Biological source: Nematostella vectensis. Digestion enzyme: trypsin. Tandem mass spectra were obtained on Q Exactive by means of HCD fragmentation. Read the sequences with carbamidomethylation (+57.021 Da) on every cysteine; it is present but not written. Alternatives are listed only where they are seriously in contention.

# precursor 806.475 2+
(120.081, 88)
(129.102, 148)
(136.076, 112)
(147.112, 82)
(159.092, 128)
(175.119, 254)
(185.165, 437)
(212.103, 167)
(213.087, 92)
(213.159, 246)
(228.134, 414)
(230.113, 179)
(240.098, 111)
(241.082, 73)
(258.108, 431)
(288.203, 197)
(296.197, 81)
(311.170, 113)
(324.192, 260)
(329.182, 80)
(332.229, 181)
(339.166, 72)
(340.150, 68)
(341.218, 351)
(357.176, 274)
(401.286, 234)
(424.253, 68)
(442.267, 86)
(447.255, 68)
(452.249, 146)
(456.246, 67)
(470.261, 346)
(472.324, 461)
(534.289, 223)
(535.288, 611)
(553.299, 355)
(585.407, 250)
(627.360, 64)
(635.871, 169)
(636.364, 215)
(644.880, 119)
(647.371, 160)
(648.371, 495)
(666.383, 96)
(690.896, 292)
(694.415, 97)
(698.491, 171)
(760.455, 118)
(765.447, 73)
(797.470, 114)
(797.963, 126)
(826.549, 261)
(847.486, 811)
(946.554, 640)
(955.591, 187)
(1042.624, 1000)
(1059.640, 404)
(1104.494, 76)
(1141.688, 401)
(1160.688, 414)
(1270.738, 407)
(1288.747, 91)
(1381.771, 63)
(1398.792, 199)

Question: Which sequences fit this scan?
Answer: {"[Gln->pyro-Glu]-QIVQTLVSLLSDGKK": 0.90}

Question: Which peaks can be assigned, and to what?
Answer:
ion	m/z
y(1)	147.112
y(3)	332.229
y(4)	447.255
y(5)	534.289
y(6)	647.371
y(7)	760.455
y(8)	847.486
y(8)++	424.253
y(9)	946.554
y(10)	1059.640
y(11)	1160.688
y(12)	1288.747
y(12)++	644.880
y(13)++	694.415
b(3)	324.192
b(4)	452.249
b(5)	553.299
b(6)	666.383
b(7)	765.447
y(1)-H2O	129.102
y(10)-NH3	1042.624
y(12)-H2O	1270.738
y(12)-H2O++	635.871
y(12)-NH3++	636.364
b(5)-H2O	535.288
b(6)-H2O	648.371
a(3)	296.197
prec-H2O++	797.470
prec-NH3++	797.963
IV-CO internal	185.165
QT-H2O internal	212.103
IV internal	213.159
VQ internal	228.134
QT internal	230.113
VQT-H2O internal	311.170
VQT internal	329.182
IVQ internal	341.218
IVQT internal	442.267

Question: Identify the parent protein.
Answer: Prosaposin (NEMVEDRAFT_v1g248018, A7SXX5), residues 181 to 195.

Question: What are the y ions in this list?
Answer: y1, y3, y4, y5, y6, y7, y8, y9, y10, y11, y12 and y13.

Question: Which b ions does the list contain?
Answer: b3, b4, b5, b6 and b7.

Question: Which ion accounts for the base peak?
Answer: Ion y(10)-NH3 is the peak at m/z 1042.624: the last 10 residues (LVSLLSDGKK), charge 1+ after loss of ammonia.